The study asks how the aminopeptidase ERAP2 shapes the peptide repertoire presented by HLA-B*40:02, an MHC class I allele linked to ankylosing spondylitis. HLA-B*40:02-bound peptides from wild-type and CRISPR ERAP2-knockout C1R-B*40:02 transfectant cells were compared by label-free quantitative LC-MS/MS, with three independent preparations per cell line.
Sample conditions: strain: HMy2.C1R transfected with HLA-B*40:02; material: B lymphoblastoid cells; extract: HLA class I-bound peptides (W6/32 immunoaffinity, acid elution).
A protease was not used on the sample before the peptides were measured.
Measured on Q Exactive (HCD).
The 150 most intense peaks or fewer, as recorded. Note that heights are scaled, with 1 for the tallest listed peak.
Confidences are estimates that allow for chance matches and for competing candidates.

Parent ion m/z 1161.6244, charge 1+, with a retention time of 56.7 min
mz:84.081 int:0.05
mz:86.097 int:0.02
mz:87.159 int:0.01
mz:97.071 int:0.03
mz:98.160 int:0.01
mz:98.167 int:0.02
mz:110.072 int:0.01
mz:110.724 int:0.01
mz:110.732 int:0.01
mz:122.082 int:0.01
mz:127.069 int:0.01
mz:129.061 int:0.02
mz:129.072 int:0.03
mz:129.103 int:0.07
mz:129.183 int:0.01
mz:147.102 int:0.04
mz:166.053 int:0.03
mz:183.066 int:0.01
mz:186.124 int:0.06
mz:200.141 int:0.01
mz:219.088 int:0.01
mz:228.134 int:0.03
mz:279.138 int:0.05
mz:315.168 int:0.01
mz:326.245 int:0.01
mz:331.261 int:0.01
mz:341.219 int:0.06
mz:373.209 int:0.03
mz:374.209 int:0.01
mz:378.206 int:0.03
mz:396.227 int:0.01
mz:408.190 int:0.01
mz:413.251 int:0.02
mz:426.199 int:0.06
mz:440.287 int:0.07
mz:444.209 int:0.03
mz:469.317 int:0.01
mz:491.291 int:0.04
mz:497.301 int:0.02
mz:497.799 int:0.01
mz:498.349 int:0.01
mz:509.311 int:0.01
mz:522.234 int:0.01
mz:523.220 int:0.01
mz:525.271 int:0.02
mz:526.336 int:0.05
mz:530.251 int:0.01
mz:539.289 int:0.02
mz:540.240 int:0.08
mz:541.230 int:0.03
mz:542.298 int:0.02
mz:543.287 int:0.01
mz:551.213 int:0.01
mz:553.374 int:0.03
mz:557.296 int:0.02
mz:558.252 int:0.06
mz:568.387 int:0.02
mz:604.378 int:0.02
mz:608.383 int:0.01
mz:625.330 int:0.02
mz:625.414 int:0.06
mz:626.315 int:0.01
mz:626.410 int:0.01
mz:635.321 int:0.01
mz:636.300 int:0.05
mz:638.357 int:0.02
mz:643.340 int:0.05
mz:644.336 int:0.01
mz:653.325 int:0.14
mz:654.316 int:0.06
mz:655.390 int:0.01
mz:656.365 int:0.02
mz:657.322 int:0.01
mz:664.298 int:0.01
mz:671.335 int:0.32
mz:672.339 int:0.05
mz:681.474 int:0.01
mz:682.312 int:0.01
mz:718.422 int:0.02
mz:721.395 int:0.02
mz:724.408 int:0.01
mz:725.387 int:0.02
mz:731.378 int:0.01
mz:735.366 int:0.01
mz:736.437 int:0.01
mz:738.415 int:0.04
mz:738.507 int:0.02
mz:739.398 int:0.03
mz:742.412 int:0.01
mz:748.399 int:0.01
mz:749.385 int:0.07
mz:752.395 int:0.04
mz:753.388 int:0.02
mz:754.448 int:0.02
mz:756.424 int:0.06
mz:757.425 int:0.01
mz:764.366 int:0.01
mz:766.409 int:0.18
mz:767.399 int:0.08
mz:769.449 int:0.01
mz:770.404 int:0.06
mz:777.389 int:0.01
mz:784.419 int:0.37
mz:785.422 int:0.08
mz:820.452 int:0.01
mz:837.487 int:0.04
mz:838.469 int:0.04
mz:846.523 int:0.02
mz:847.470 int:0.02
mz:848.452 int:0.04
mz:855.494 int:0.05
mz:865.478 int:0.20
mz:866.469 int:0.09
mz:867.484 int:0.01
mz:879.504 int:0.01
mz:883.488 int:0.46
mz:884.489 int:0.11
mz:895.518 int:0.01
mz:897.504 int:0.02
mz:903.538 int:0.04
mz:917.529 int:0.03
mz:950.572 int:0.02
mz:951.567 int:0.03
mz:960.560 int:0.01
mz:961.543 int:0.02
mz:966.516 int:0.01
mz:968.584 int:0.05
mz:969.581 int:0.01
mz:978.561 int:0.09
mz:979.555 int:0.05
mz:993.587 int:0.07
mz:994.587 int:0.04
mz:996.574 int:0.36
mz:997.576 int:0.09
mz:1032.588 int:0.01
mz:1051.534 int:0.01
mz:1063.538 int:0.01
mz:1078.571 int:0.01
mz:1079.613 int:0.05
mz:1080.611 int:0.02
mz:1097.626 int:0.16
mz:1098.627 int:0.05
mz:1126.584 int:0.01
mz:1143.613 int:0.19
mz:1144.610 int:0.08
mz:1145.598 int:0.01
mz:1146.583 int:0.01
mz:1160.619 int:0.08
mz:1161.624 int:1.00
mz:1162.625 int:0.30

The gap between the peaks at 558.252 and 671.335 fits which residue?
The peaks are 113.083 apart, matching leucine or isoleucine (L/I) with residue mass 113.084.

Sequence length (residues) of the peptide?
10 amino acid residues.

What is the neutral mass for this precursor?
Taking the proton mass 1.00728 off the m/z and then multiplying by 1 gives 1160.617 Da.

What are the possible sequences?
EEGKNIIVIM[+15.9949] (very strong)

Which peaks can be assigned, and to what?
[(166.05, "y1"), (279.14, "y2"), (378.21, "y3"), (491.29, "y4"), (604.38, "y5"), (718.42, "y6"), (903.54, "y8"), (1032.59, "y9"), (444.21, "b4"), (558.25, "b5"), (671.34, "b6"), (784.42, "b7"), (883.49, "b8"), (996.57, "b9"), (540.24, "b5-H2O"), (541.23, "b5-NH3"), (653.33, "b6-H2O"), (654.32, "b6-NH3"), (766.41, "b7-H2O"), (767.40, "b7-NH3"), (865.48, "b8-H2O"), (866.47, "b8-NH3"), (978.56, "b9-H2O"), (643.34, "a6"), (756.42, "a7"), (855.49, "a8"), (968.58, "a9"), (1097.63, "parent-CH4SO"), (1143.61, "parent-H2O"), (1161.62, "parent"), (186.12, "internal-GK"), (200.14, "internal-NI-CO"), (228.13, "internal-NI"), (315.17, "internal-EGK"), (326.25, "internal-IIV"), (341.22, "internal-NII"), (413.25, "internal-GKNI"), (440.29, "internal-NIIV"), (469.32, "internal-KNII"), (84.08, "immonium K-NH3"), (86.10, "immonium L/I"), (672.34, "b6+i"), (757.43, "a7+i"), (785.42, "b7+i"), (884.49, "b8+i"), (969.58, "a9+i"), (997.58, "b9+i"), (1098.63, "parent-CH4SO+i"), (1144.61, "parent-H2O+i"), (1162.63, "parent+i")]

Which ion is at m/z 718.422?
Ion y6 is the peak at m/z 718.422: the last 6 residues (NIIVIM), charge 1+.

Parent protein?
E3 ubiquitin-protein ligase UBR4 (UBR4, Q5T4S7), residues 2055 to 2064.